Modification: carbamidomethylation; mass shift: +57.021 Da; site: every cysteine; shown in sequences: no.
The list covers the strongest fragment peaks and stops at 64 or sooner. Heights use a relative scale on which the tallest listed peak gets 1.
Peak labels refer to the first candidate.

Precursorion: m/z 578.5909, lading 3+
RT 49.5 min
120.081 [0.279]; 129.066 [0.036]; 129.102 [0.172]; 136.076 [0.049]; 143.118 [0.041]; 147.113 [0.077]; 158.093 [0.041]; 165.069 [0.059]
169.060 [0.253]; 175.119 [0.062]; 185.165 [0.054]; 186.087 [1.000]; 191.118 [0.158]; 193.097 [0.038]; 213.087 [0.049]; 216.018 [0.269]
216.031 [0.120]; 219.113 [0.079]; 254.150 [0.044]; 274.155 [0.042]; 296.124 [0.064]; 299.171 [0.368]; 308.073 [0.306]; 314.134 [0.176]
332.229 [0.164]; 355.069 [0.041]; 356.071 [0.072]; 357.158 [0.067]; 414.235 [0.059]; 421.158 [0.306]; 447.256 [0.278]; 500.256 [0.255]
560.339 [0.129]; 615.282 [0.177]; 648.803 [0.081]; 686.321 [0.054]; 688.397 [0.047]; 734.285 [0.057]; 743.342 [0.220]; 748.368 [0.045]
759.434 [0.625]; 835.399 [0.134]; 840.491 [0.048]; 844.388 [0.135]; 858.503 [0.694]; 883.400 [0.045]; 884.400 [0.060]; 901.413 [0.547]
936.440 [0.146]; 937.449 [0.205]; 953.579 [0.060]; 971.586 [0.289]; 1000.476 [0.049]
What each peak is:
175.119: y1
500.256: y4
615.282: y5
686.321: y6
743.342: y7
844.388: y8
901.413: y9
1000.476: y10
308.073: b2
421.158: b3
734.285: b6
158.093: y1-NH3
883.400: y9-H2O
357.158: b3-CH4SO
296.124: internal PDT-H2O
314.134: internal PDT
Best hit: M[+15.9949]CLPDTVGTGADSHTR (99%)
Modifications: oxidation on M1
Chemical formula: C68H112N22O27S2
Theoretical neutral mass: 1732.7509 Da
Mass error: +0.0 ppm
Share of listed intensity explained: 29%
Bonds covered: 10 of 15
Precursor neutral mass: 1732.751 Da
Order taken from the database: M1-C2, P4-T6, S13-T15

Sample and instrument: The sample: organism: microbial mat metagenome (Epsilon- and Gammaproteobacteria); material: filamentous microbial biofilm; setting: shallow-water marine gas vent, about 3 m depth; extract: total protein, Laemmli buffer and urea, in-gel trypsin digest; method: label-free nanoLC-MS/MS, C18, Q Exactive HF, data-dependent acquisition. Enzyme used for proteolysis: trypsin.